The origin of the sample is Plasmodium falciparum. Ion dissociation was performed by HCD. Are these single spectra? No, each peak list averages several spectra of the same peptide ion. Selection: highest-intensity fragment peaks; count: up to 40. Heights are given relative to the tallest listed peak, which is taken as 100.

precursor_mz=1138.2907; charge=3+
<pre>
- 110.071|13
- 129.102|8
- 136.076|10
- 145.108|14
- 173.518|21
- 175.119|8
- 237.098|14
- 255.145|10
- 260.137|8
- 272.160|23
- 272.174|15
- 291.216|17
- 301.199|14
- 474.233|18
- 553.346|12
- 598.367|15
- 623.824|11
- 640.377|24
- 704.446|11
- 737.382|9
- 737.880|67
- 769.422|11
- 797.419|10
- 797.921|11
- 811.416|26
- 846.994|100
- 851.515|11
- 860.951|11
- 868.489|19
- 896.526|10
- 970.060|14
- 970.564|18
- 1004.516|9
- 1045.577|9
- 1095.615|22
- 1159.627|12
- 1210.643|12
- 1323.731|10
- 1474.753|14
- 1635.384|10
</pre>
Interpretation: (+144.10)-DVDEEK(+144.10)ELLDFVPK(+144.10)LDQVVESPAIPR (near certain)
Mods: an iTRAQ 4-plex tag on the N-terminus, an iTRAQ 4-plex tag on K6 and an iTRAQ 4-plex tag on K14 | Chemical formula: C145[13C]9H250N35[15N]3O48 | Explained intensity: 73%
Annotated peaks: 145.108 is intact tag; 175.119 is y1; 255.145 is y2-NH3; 260.137 is b1; 272.174 is y2; 474.233 is b3; 553.346 is y5; 598.367 is int PK(+144.10)LD; 623.824 is b8++; 640.377 is y6; 737.880 is b10++; 769.422 is y7; 811.416 is b11++; 846.994 is y14++; 860.951 is b12++; 868.489 is y8; 896.526 is y15++; 970.060 is y16++; 970.564 is y16++ iso1; 1004.516 is b6; 1045.577 is b14++; 1095.615 is y10; 1159.627 is b16++; 1210.643 is y11; 1323.731 is y12; 1474.753 is b10